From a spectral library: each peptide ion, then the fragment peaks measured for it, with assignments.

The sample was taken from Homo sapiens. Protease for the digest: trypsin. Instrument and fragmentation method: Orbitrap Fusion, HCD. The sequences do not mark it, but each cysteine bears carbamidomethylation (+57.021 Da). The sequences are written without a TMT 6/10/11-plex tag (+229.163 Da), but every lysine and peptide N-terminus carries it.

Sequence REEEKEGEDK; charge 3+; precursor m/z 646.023
peak 155.1250 5
peak 156.1219 6
peak 157.1321 7
peak 158.1343 8
peak 173.1491 8
peak 175.1553 10
peak 188.1591 6
peak 219.1498 5
peak 226.2814 8
peak 230.1695 73 = cleaved tag
peak 248.1797 5
peak 287.1911 5
peak 303.2191 8
peak 315.2027 20
peak 316.2016 39
peak 331.2171 40
peak 344.2492 12
peak 376.2747 44 = y1+
peak 386.2725 9 = b1+
peak 472.3229 5
peak 473.3268 100
peak 491.3007 6 = y2+
peak 574.3827 8
peak 575.3785 6
peak 582.3286 8 = y6++
peak 593.6462 6
peak 598.3764 10
peak 616.3528 10 = a3+
peak 626.0104 6
peak 627.3940 5
peak 628.4033 15
peak 630.3542 8 = b6++
peak 632.0148 9
peak 640.0206 13 = p-H2O+++
peak 640.3481 59 = p-NH3+++
peak 644.3513 5 = b3+
peak 677.3690 11 = y4+
peak 711.3730 6 = y8++
peak 745.4068 5 = a4+
peak 772.3835 7 = b9-NH3++
peak 773.3975 7 = b4+
peak 775.8973 8 = y9++
peak 780.8973 37 = b9++
peak 789.8998 11
peak 806.4128 5 = y5+
peak 811.4097 6
peak 853.9536 11
peak 859.9532 6
peak 872.9484 9
peak 880.9655 14
peak 881.4578 30
peak 888.9658 5
peak 889.4758 26
peak 889.9700 82
peak 1133.5631 5
peak 1135.5693 5
peak 1403.6564 7
peak 1605.7745 5
peak 1619.8002 5
peak 1621.8214 9
peak 1622.7942 8
peak 1623.7622 8
peak 1625.8313 9
peak 1627.8057 8
Probability correct: 0.99

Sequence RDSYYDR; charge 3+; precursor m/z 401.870
peak 136.0754 100 = imm Y
peak 156.0767 4
peak 156.1175 3
peak 158.0560 3
peak 158.0922 10 = y1-NH3+
peak 172.6279 4
peak 175.1187 62 = y1+
peak 179.6416 2
peak 193.6388 8 = b1++
peak 202.1519 2
peak 202.6443 3
peak 207.6304 2
peak 215.1599 28
peak 219.1501 3
peak 223.1075 4 = internal SY-CO
peak 226.2705 3
peak 230.1698 28 = cleaved tag
peak 242.1419 4
peak 247.1974 5
peak 248.1799 5
peak 251.1035 3 = internal SY
peak 251.1517 20 = b2++
peak 257.1711 3
peak 272.1592 3
peak 273.1196 8 = y2-NH3+
peak 279.0971 3 = internal YD
peak 280.6710 6
peak 290.1450 13 = y2+
peak 294.6684 8 = b3++
peak 299.1394 2
peak 330.2304 3
peak 341.1924 3
peak 343.2529 4
peak 362.2021 11
peak 369.2457 3
peak 376.2016 5 = b4++
peak 376.2751 10
peak 391.8632 3
peak 412.2859 2
peak 414.2937 3
peak 436.1808 4 = y3-NH3+
peak 443.7340 12
peak 453.2084 35 = y3+
peak 457.7336 6 = b5++
peak 479.2654 3
peak 484.2708 17 = b2-NH3+
peak 515.2426 13 = b6++
peak 516.2278 3
peak 523.2383 3
peak 523.7408 8
peak 524.2462 11
peak 525.2386 3
peak 543.3078 6
peak 544.2996 4
peak 552.2462 3
peak 553.2922 4
peak 571.3024 18 = b3-NH3+
peak 616.2717 9 = y4+
peak 645.4253 3
peak 703.3038 9 = y5+
peak 706.3680 3
peak 734.3639 6 = b4-NH3+
peak 751.3923 2 = b4+
peak 818.3292 6 = y6+
Probability correct: 0.99

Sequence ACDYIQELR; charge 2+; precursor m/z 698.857
peak 120.0800 9
peak 136.0753 28 = imm Y
peak 156.1124 7
peak 158.0917 26 = y1-NH3+
peak 173.1494 10
peak 175.0992 6
peak 175.1184 79 = y1+
peak 176.1593 6
peak 185.4267 5
peak 185.4457 5
peak 186.1516 6
peak 214.0360 4
peak 225.1228 6
peak 226.2606 21
peak 226.2918 5
peak 230.1694 70 = cleaved tag
peak 248.0864 7
peak 248.1802 16
peak 258.1079 12 = internal QE
peak 263.6806 16
peak 271.1753 19 = y2-NH3+
peak 273.2117 17 = a1+
peak 276.0633 8 = internal CD
peak 277.6761 5
peak 288.2016 81 = y2+
peak 301.2068 16 = b1+
peak 351.1942 11
peak 356.1683 5
peak 371.1926 7 = internal IQE
peak 376.2751 8
peak 382.2060 5
peak 419.7327 5
peak 420.7343 6
peak 433.2477 6
peak 439.1244 11 = internal CDY
peak 461.2377 9 = b2+
peak 504.2783 9
peak 526.3513 14
peak 545.3022 9 = y4+
peak 554.3494 16
peak 576.2621 100 = b3+
peak 597.3400 5
peak 658.3839 5 = y5+
peak 711.3275 9 = a4+
peak 738.3438 5
peak 739.3262 82 = b4+
peak 787.6697 5
peak 821.4459 64 = y6+
peak 824.4152 12 = a5+
peak 852.4097 43 = b5+
peak 936.4726 15 = y7+
peak 980.4690 32 = b6+
peak 1081.5195 7 = a7+
peak 1082.4885 5
peak 1096.5125 19 = y8+
peak 1109.5052 27 = b7+
peak 1167.5460 12
peak 1221.5542 7
peak 1222.5708 8
peak 1223.5513 6
peak 1224.5665 10
peak 1238.5748 37
peak 1241.5840 51
peak 1242.5933 54
Probability correct: 0.99